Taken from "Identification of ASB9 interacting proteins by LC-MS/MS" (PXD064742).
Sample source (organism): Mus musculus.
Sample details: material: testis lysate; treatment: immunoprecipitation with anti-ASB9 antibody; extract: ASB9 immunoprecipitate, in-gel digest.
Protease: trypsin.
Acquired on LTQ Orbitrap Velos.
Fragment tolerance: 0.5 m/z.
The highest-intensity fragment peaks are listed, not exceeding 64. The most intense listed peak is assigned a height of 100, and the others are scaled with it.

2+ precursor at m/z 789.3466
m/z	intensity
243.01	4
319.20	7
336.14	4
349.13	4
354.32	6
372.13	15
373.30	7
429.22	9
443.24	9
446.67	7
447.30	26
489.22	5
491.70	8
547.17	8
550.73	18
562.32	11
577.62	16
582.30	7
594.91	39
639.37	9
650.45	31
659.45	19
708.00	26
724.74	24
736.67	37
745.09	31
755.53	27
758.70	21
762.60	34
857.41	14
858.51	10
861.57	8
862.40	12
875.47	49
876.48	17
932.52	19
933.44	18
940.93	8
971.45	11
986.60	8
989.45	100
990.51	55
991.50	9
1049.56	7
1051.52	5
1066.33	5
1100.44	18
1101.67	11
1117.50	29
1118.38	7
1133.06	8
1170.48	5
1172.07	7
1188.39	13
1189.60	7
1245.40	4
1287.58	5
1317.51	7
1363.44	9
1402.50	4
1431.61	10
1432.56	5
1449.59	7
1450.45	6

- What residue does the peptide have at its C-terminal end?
  Lysine, K.

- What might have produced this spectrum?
  EMEAQGGPSEDRGSK, very strong, 99%

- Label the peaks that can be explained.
  243.01 b_2-H2O, 372.13 b_3-H2O, 429.22 y_4-H2O or y_8-H2O^2+, 443.24 b_4-H2O, 447.30 y_4, 562.32 y_5, 594.91 y_12^2+, 650.45 y_13-H2O^2+, 659.45 y_13^2+, 724.74 y_14^2+, 857.41 y_8-H2O, 875.47 y_8, 876.48 y_8 M+1, 932.52 y_9, 971.45 y_10-H2O, 989.45 y_10, 990.51 y_10 M+1, 1100.44 y_11-NH3, 1117.50 y_11, 1118.38 y_11 M+1, 1170.48 y_12-H2O, 1287.58 b_12, 1317.51 y_13, 1431.61 b_14, 1432.56 b_14 M+1

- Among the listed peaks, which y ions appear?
  y4, y5, y8, y9, y10, y11, y12, y13 and y14.

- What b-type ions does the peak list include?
  b12 and b14.

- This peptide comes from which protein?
  pre-mRNA 3' end processing protein WDR33 (Wdr33, Q8K4P0), residues 1240 to 1254.

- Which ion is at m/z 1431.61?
  At m/z 1431.61 the ion is b_14, which denotes the first 14 residues (EMEAQGGPSEDRGS), charge 1+.